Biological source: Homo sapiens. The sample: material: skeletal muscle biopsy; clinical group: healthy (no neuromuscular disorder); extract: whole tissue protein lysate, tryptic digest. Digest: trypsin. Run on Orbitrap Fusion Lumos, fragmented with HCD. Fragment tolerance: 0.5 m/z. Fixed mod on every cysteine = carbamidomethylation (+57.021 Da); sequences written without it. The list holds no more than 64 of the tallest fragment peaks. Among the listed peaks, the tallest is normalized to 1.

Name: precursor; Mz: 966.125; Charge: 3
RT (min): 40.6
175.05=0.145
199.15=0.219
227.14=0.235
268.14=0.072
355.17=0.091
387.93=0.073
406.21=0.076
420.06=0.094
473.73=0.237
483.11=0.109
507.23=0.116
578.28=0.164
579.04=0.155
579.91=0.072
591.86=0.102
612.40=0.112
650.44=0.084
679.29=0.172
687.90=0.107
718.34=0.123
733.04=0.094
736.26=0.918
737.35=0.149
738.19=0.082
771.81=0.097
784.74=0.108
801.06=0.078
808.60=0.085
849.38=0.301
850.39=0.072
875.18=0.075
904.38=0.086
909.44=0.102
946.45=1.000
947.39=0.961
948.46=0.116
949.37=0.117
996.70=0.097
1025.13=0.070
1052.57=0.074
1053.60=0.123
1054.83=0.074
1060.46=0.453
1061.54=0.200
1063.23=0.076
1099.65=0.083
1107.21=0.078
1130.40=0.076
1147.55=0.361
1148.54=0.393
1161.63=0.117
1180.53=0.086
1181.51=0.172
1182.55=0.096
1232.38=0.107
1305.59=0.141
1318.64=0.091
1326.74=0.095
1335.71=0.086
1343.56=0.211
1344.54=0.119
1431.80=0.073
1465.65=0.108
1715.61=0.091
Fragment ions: 175.05 y1; 420.06 y4; 507.23 y5; 578.28 y6; 679.29 y7; 736.26 y8; 849.38 y9; 946.45 y10; 473.73 y10²⁺; 1060.46 y11; 1147.55 y12; 1305.59 y14; 1465.65 y15; 1715.61 y17; 1063.23 y21²⁺; 227.14 b2; 355.17 b3; 1052.57 b10; 1180.53 b11; 1343.56 b12; 875.18 b16²⁺; 718.34 y8-H2O; 1130.40 y12-NH3; 909.44 b17-H2O²⁺; 199.15 a2; 737.35 y8 isotope; 850.39 y9 isotope; 1061.54 y11 isotope; 1344.54 b12 isotope
Candidate sequences:
1) ILQTDLSHSGQYSCSASNPLGTASSSAR with an M+1 precursor, 0.85
Modified residues: only the fixed ones | Molecular formula: C118H191N37O46S | Share of listed intensity explained: 58% | Species: Homo sapiens | Order taken from the database: T4-S7, H8-G10, S15-A16, S25-A27